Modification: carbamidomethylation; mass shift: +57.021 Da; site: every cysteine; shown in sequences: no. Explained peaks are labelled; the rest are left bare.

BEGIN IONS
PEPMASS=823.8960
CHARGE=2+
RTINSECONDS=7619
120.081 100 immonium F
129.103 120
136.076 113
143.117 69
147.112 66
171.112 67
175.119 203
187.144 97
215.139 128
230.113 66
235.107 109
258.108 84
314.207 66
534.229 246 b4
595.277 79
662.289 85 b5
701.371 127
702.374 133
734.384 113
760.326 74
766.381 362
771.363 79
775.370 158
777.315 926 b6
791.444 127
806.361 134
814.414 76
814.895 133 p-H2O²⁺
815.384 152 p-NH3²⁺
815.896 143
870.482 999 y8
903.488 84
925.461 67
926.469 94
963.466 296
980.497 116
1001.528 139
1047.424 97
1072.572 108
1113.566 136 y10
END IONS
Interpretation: DRFDQDPAPFVSRP
Confidence: fairly confident
Other contenders: none
Share of listed intensity explained: 42% | Cleavages seen: 3 of 13

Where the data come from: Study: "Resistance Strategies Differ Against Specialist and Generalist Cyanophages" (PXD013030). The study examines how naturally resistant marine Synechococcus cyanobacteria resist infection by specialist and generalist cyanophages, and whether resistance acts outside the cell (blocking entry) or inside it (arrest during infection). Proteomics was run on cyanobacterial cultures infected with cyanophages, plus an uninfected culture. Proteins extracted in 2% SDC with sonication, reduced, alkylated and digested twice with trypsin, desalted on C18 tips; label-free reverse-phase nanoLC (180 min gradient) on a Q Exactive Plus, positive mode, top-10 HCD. Sample details: organism: Synechococcus; treatment: uninfected. Enzymatic digestion was performed using trypsin. The experiment used HCD for fragmentation.